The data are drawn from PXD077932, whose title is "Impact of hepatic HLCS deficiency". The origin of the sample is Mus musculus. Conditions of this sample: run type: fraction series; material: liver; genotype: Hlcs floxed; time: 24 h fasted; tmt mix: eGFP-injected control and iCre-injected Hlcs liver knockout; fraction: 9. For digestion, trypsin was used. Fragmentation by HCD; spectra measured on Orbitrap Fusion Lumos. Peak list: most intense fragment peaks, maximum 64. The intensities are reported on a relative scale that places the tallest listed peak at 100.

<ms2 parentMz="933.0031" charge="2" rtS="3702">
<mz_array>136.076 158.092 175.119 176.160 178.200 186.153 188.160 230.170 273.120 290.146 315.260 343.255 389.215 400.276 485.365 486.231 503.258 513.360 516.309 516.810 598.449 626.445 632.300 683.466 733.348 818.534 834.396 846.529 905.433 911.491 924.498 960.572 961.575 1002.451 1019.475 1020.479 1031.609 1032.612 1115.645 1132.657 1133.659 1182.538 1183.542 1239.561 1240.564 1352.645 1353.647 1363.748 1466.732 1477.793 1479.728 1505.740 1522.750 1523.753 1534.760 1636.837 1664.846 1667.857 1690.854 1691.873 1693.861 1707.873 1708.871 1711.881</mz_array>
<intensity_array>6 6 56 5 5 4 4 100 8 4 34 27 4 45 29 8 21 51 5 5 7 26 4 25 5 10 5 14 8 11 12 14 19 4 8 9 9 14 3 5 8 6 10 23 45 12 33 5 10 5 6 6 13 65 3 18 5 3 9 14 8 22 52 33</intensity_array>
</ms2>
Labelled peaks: y1+ 175.12, y2+ 290.15, y3+ 389.22, y4+ 503.26, y5+ 632.30, y6+ 733.35, y7+ 834.40, y8+ 905.43, y9+ 1019.48, y10+ 1182.54, y11+ 1239.56, y12+ 1352.65, y14+ 1522.75, b1+ 343.26, b2+ 400.28, b3+ 513.36, b4+ 626.45, b5+ 683.47, b6+ 846.53, b7+ 960.57, b8+ 1031.61, b9+ 1132.66, y1-NH3+ 158.09, y2-NH3+ 273.12, y4-NH3+ 486.23, y9-NH3+ 1002.45, a1+ 315.26, a3+ 485.37, a4+ 598.45, a6+ 818.53, Imm-Y 136.08, intact tag 230.17, y9+ M+1 1020.48
Rank 1: (+229.16)-IGLLGYNATTENVDR - very high
Modified residues: a TMT 6/10/11-plex tag on the N-terminus
Molecular formula: C78[13C]4H134N21[15N]O27
Calculated mass: 1863.9893 Da
Precursor mass error: +1.2 ppm
Matched intensity: 57%
Backbone bonds with an ion: 14 of 14
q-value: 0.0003
Protein: Alanine--glyoxylate aminotransferase (Agxt, O35423)
Position in protein: 383-397
Observed mass: 1863.992 Da